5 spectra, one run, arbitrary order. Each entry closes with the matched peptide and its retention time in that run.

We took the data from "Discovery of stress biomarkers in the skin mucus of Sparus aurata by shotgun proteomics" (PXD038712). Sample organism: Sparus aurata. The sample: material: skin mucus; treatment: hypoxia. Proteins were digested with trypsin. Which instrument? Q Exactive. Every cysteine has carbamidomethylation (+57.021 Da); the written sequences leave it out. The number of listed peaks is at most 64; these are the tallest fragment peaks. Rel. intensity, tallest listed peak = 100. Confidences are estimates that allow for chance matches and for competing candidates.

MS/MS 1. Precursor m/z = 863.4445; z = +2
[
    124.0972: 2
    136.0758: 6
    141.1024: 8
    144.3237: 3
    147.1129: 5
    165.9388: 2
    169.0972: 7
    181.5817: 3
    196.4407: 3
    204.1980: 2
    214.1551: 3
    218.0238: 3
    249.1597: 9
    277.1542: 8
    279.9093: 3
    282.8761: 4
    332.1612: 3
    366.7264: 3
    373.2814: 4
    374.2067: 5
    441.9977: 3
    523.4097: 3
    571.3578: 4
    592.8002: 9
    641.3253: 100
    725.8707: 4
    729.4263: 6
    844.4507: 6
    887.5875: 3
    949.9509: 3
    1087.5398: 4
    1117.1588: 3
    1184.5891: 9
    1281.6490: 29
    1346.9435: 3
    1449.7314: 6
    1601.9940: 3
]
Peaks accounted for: 571.36 y(5), 729.43 y(7) +AS, 844.45 y(8) +D, 1087.54 y(10) +NE, 1184.59 y(11) +P, 592.80 y(11)^2+, 1281.65 y(12) +P, 641.33 y(12)^2+, 1449.73 y(14) +PA, 277.15 b(2) +IY, 374.21 b(3) +P, 249.16 a(2), 141.10 internal PA-CO, 169.10 internal PA, 332.16 internal YPA, 136.08 imm(Y)
Peptide matches:
1) IYPAPPNEDASPVSLR 0.99
Recorded at 74.5 min

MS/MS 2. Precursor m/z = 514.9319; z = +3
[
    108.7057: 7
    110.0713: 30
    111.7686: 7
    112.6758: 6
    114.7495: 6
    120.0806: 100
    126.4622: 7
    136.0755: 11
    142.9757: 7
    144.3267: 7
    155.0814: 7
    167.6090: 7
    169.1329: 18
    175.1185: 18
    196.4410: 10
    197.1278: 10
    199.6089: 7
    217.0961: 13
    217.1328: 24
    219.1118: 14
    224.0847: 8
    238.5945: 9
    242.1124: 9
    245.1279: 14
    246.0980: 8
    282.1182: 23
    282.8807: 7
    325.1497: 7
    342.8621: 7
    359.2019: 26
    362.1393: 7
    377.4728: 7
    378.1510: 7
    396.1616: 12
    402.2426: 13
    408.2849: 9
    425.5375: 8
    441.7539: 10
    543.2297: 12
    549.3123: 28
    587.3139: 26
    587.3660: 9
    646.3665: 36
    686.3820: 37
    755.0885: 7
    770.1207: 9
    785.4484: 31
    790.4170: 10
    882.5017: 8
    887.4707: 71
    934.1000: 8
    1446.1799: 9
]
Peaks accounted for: 175.12 y(1) +R, 402.24 y(3) +QV, 549.31 y(4) +F, 646.37 y(5) +P, 790.42 y(7) +GS, 887.47 y(8) +P, 543.23 b(5), 242.11 internal PGS, 282.12 internal GSH, 396.16 internal NGSH, 110.07 imm(H), 120.08 imm(F)
Peptide matches:
1) FNGSHIPGSPFQVR 0.99
Probable co-eluting peptide: FPVVLDSPR (2+, m/z 515.29): 245.13 b(2), 359.20 y(3), 587.31 y(5), 686.38 y(6), 785.45 y(7), 882.50 y(8)
Recorded at 71.5 min

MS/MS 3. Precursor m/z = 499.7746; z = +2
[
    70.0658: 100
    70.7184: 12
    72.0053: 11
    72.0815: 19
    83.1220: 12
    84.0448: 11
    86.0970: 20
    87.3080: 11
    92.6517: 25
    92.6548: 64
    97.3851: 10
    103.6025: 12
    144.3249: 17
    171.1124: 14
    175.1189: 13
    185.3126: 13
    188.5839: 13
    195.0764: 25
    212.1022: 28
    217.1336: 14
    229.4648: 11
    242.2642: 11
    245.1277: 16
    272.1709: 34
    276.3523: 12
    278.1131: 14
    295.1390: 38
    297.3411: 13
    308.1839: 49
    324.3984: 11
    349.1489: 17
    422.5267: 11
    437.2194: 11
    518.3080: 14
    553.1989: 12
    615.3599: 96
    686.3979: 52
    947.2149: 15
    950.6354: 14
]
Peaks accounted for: 175.12 y(1) +R, 272.17 y(2) +P, 518.31 y(4) +FV, 615.36 y(5) +P, 308.18 y(5)^2+, 686.40 y(6) +A, 212.10 b(2) +NP, 195.08 b(2)-NH3, 295.14 b(3)-H2O, 217.13 internal PF-CO, 245.13 internal PF, 70.07 imm(P), 72.08 imm(V)
Peptide matches:
1) NPTAPFVPR 0.99
Recorded at 47.5 min

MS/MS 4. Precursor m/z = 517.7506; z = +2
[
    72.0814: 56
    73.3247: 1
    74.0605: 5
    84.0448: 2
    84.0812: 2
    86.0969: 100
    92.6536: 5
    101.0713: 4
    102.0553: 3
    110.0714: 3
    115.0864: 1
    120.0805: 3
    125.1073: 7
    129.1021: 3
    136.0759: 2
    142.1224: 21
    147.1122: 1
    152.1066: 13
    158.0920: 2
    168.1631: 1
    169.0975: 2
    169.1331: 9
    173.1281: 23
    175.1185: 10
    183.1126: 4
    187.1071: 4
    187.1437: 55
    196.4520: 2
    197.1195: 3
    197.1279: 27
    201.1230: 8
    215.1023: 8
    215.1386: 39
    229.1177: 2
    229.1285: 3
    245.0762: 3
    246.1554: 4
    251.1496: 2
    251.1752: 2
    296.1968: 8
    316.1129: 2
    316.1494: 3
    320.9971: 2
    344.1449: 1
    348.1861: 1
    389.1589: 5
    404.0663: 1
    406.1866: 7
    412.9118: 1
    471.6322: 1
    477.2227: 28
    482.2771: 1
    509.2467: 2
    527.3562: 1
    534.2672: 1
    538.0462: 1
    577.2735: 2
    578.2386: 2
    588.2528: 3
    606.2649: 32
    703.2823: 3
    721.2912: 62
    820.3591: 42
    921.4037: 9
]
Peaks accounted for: 175.12 y(1) +R, 246.16 y(2) +A, 406.19 y(3) +C, 477.22 y(4) +A, 606.26 y(5) +E, 721.29 y(6) +D, 820.36 y(7) +V, 921.40 y(8) +T, 215.14 b(2) +LT, 158.09 y(1)-NH3, 229.13 y(2)-NH3, 389.16 y(3)-NH3, 588.25 y(5)-H2O, 703.28 y(6)-H2O, 197.13 b(2)-H2O, 296.20 b(3)-H2O, 187.14 a(2), 173.13 internal TV-CO, 183.11 internal TV-H2O, 187.11 internal VD-CO, 201.12 internal TV, 215.10 internal VD, 245.08 internal DE, 316.11 internal DEA, 316.15 internal TVD, 344.14 internal VDE, 72.08 imm(V), 74.06 imm(T), 84.04 imm(E-H2O), 86.10 imm(L/I), 102.06 imm(E)
Peptide matches:
1) LTVDEACAR 0.99
Recorded at 26.3 min

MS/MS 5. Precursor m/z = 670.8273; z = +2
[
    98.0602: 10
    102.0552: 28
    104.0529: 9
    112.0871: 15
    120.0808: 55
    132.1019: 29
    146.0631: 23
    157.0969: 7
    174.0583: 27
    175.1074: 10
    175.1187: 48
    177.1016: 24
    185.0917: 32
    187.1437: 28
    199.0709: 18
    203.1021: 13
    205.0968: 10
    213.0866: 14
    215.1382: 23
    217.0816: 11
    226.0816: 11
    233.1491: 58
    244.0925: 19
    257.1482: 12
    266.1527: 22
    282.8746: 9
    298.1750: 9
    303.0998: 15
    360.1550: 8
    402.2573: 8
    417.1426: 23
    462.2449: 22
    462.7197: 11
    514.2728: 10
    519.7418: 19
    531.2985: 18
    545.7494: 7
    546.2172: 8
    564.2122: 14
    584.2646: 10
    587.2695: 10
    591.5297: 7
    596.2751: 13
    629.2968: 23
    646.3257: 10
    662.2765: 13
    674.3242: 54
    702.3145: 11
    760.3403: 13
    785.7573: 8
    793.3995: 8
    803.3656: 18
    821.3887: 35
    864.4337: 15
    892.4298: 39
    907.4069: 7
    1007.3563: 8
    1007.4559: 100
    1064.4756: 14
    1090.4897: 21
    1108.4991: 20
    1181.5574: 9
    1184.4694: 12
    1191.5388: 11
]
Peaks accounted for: 132.10 y(1) +I, 233.15 y(2) +T, 205.10 b(2) +GF, 462.24 b(4) +TR, 674.32 b(6) +PD, 821.39 b(7) +F, 892.43 b(8) +A, 1007.46 b(9) +D, 1108.50 b(10) +T, 215.14 y(2)-H2O, 1090.49 b(10)-H2O, 545.75 b(10)-H2O^2+, 1191.54 b(11)-H2O, 596.28 b(11)-H2O^2+, 177.10 a(2), 646.33 a(6), 793.40 a(7), 864.43 a(8), 175.11 internal TT-CO, 185.09 internal PD-CO, 199.07 internal DT-H2O, 203.10 internal TT, 213.09 internal PD, 217.08 internal DT, 360.16 internal PDF, 546.22 internal PDFAD, 112.09 imm(R-NH3), 120.08 imm(F)
Peptide matches:
1) GFTRPDFADTTI 0.99
Recorded at 89.2 min